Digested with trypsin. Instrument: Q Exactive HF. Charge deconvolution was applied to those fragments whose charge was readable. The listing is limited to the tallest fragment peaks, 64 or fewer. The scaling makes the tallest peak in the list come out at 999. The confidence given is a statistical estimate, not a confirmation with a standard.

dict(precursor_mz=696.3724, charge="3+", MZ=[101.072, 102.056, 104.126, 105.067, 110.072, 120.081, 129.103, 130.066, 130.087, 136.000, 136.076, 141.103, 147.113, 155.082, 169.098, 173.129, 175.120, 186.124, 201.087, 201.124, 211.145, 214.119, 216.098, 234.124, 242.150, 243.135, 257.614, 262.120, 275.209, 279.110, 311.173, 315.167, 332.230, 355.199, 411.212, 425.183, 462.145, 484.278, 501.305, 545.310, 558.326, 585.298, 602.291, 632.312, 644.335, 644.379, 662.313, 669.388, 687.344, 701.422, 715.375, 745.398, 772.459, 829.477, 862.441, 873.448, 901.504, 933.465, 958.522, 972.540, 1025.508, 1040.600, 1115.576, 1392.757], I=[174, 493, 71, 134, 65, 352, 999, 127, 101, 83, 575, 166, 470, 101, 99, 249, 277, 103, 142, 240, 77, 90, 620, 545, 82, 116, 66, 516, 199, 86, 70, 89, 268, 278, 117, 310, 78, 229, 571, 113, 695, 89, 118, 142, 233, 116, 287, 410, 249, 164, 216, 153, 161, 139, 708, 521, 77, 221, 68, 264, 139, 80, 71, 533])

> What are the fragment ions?
102.056 imm(E), 129.103 y1-H2O, 130.087 y1-NH3, 136.076 imm(Y), 147.113 y1, 242.150 y4-H2O(2+), 275.209 y2, 355.199 int PEK, 484.278 y4-NH3, 501.305 y4, 545.310 b4, 585.298 b10-NH3(2+), 644.379 b5, 701.422 y6, 772.459 y7, 873.448 b7, 901.504 y8, 972.540 y9, 1115.576 b9

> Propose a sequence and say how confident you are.
K[+57.0215]PYVVNDLEAEASLPEKK
Estimated probability: 0.85
Other contenders: [+57.0215]-KPYVVNDLEAEASLPEKK - 0.05
Too few site-determining ions to place the modification firmly.

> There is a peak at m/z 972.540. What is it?
The ion observed at m/z 972.540 is y9. It represents the last 9 residues (AEASLPEKK), charge 1+.

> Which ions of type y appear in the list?
y1, y2, y4, y6, y7, y8 and y9.

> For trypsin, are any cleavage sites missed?
1 found, after K17.

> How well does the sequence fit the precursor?
Theoretical m/z 696.3722; mass error +0.4 ppm.